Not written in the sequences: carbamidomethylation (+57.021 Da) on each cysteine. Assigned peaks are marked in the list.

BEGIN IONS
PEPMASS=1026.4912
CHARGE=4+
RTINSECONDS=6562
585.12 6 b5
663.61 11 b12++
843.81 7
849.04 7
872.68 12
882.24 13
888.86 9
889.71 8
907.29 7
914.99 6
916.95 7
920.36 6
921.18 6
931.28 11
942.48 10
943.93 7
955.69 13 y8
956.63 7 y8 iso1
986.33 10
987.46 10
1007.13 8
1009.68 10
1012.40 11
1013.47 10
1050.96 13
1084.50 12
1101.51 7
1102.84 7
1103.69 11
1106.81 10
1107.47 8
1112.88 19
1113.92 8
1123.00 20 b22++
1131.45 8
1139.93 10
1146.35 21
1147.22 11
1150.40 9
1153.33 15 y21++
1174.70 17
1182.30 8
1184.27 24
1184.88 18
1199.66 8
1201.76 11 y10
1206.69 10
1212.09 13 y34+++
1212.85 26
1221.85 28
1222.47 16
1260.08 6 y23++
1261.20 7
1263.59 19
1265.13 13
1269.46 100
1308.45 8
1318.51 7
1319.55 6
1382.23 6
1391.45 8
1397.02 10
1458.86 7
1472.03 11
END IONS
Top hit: YK(+8)GIDAIGQAYHSGDTITGSTVHYVDSGMDTGEIIEQR(+10)
Confidence: 0.75
Observed mass: 4101.936 Da

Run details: Source organism: Staphylococcus aureus subsp. aureus str. Newman. The enzyme used for digestion was trypsin. Fragmentation was carried out by CID. Fragment masses are of low resolution, good to about 0.5 m/z.